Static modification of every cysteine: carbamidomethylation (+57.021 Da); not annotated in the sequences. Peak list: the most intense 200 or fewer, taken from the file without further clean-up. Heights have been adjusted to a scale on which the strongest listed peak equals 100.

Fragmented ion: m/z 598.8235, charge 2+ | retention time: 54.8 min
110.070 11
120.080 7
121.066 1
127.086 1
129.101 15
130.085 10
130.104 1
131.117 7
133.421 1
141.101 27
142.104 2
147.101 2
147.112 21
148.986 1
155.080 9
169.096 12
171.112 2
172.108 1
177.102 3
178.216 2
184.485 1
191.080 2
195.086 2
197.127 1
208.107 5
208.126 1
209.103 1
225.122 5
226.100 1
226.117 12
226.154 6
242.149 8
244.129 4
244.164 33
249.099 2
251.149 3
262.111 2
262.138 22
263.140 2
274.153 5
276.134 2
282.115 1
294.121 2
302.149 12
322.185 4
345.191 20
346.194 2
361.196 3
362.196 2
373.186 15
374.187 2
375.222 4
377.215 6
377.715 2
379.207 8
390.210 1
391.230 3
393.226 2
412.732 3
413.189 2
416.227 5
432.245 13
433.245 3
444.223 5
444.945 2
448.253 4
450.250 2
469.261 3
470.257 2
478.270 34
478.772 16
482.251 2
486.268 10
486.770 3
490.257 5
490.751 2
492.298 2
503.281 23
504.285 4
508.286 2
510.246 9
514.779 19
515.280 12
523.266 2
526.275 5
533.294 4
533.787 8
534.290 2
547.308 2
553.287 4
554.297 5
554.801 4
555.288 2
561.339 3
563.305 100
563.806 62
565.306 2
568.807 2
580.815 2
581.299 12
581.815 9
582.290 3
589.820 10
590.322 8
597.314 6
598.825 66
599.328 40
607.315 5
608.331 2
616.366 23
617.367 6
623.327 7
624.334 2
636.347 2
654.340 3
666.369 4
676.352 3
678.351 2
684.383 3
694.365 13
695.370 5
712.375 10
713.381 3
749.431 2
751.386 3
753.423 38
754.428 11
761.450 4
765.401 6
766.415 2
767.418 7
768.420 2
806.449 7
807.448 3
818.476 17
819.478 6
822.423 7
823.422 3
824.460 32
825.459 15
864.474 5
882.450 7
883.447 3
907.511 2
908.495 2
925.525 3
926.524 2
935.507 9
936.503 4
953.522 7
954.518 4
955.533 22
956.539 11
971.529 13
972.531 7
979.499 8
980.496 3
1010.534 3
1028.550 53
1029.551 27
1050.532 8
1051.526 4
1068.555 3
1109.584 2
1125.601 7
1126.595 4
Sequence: APGFAHLAGLDK
Conf.: firm, 99%
Formula: C55H85N15O15
Theoretical neutral mass: 1195.6350 Da
Explained intensity: 71%
Backbone bonds with an ion: 11 of 11
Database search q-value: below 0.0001
Source protein: NADH dehydrogenase [ubiquinone] iron-sulfur protein 2, mitochondrial (NDUFS2, O75306)
Organism: Homo sapiens
Residues the ladder does not order: none
Peak annotations:
y11++	563.305
precursor++	598.825
y11++ isotope	563.806
y10+	1028.550
precursor++ isotope	599.328
y7+	753.423
y8+	824.460
a2+	141.101
y10+ isotope	1029.551
y5+	503.281
y6+	616.366
y2+	262.138
y1+	147.112
a4+	345.191
y10++	514.779
b4+	373.186
y1-H2O+	129.101
y8+ isotope	825.459
y9+	971.529
b7+	694.365
y4+	432.245
b2+	169.096
b3+	226.117
y10++ isotope	515.280
internal PGF	302.149
Imm-H	110.070
y7+ isotope	754.428
y1-NH3+	130.085
precursor-H2O++	589.820
y9++	486.268
internal PG	155.080
b10+	935.507
internal PGFAH	510.246
precursor-H2O++ isotope	590.322
b11+	1050.532
y9+ isotope	972.531
y9-H2O+	953.522
y11+	1125.601
internal PGFAHL	623.327
b9+	822.423
Imm-F	120.080
y8-H2O+	806.449
y7++	377.215
y6+ isotope	617.367
b8+	765.401
a5+	416.227
y11-H2O++	554.297
b3-H2O+	208.107
b5+	444.223
b7+ isotope	695.370
y3+	375.222
b10+ isotope	936.503
a7+	666.369
internal AHL	322.185
y11-H2O++ isotope	554.801
y11+ isotope	1126.595
y5+ isotope	504.285
y2-H2O+	244.129
y9-H2O+ isotope	954.518
b9+ isotope	823.422
y9++ isotope	486.770
y8++	412.732
y10-H2O+	1010.534
y8-H2O+ isotope	807.448
internal HL	251.149
y4+ isotope	433.245
b7-H2O+	676.352
internal AHLA	393.226
a4+ isotope	346.194
y7++ isotope	377.715
a10+	907.511
b4+ isotope	374.187
y2+ isotope	263.140
internal GFAH	413.189
a2+ isotope	142.104
internal PGFAHL isotope	624.334
internal GFA	276.134
internal GL	171.112
internal AH	209.103
internal PG-CO	127.086
y1-H2O+ isotope	130.104
Likely also present: LQHGSILGFPK, charge 2, m/z 598.84; its peaks: b2+ 242.149, y2+ 244.164, b3+ 379.207, y3+ 391.230, y4+ 448.253, y5+ 561.339, b6+ 636.347, b7+ 749.431, y7+ 761.450, y8+ 818.476, y9+ 955.533

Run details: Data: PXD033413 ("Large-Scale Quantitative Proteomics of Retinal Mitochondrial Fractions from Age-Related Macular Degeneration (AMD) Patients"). The sample derives from Homo sapiens. Experimental condition: material: retinal pigment epithelium, organelle-enriched fraction; clinical group: early AMD (Minnesota Grading System stage 2). Proteolysis: trypsin. Source instrument: Orbitrap Fusion Lumos.